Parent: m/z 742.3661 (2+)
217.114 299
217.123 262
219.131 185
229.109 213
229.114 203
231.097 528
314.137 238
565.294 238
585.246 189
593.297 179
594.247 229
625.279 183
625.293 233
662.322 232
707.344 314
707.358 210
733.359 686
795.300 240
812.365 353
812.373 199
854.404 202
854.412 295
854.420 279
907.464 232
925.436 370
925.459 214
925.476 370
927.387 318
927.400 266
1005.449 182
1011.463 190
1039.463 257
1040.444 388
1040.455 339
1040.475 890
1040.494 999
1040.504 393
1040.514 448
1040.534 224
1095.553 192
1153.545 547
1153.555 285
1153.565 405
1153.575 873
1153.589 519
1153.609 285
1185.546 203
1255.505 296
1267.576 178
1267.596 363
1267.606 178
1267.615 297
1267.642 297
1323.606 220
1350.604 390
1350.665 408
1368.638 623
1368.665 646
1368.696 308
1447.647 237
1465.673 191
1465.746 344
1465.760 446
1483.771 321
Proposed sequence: IDLNHNFADLNTP
Reliability: secure
PTMs: none; Mass error: +4.9 ppm; Cleavages seen: 9 of 12; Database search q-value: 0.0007; Source protein: Probable carboxypeptidase X1 (CPXM1, Q96SM3); Location: 431-443; Stretches of unproven order: I1-D2, L3-H5
Peak annotations:
217.114 299 y2
217.123 262 unassigned
219.131 185 unassigned
229.109 213 unassigned
229.114 203 b2
231.097 528 unassigned
314.137 238 y3-NH3
565.294 238 unassigned
585.246 189 unassigned
593.297 179 b5
594.247 229 unassigned
625.279 183 unassigned
625.293 233 b11-H2O++
662.322 232 unassigned
707.344 314 b6
707.358 210 unassigned
733.359 686 parent-H2O++
795.300 240 unassigned
812.365 353 unassigned
812.373 199 unassigned
854.404 202 unassigned
854.412 295 b7
854.420 279 unassigned
907.464 232 b8-H2O
925.436 370 unassigned
925.459 214 b8
925.476 370 unassigned
927.387 318 unassigned
927.400 266 unassigned
1005.449 182 unassigned
1011.463 190 y9-NH3
1039.463 257 unassigned
1040.444 388 unassigned
1040.455 339 unassigned
1040.475 890 b9
1040.494 999 unassigned
1040.504 393 unassigned
1040.514 448 unassigned
1040.534 224 unassigned
1095.553 192 unassigned
1153.545 547 unassigned
1153.555 285 unassigned
1153.565 405 b10
1153.575 873 unassigned
1153.589 519 unassigned
1153.609 285 unassigned
1185.546 203 unassigned
1255.505 296 unassigned
1267.576 178 unassigned
1267.596 363 unassigned
1267.606 178 b11
1267.615 297 unassigned
1267.642 297 unassigned
1323.606 220 unassigned
1350.604 390 unassigned
1350.665 408 b12-H2O
1368.638 623 unassigned
1368.665 646 b12
1368.696 308 unassigned
1447.647 237 unassigned
1465.673 191 unassigned
1465.746 344 unassigned
1465.760 446 unassigned
1483.771 321 unassigned

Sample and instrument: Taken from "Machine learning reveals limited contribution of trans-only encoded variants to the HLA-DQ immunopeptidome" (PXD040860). The sample was taken from Homo sapiens. Experimental condition: run type: fraction series; strain: IHW09063; material: HLA-homozygous B lymphoblastoid cells; medium: RPMI with 15% fetal bovine serum and sodium pyruvate; extract: HLA-DQ-bound peptides (SPVL3 antibody affinity eluate); fraction: RP-HPLC fraction 21. Digestion protocol: none (no protease). The mass spectrometer used for acquisition was TripleTOF 5600.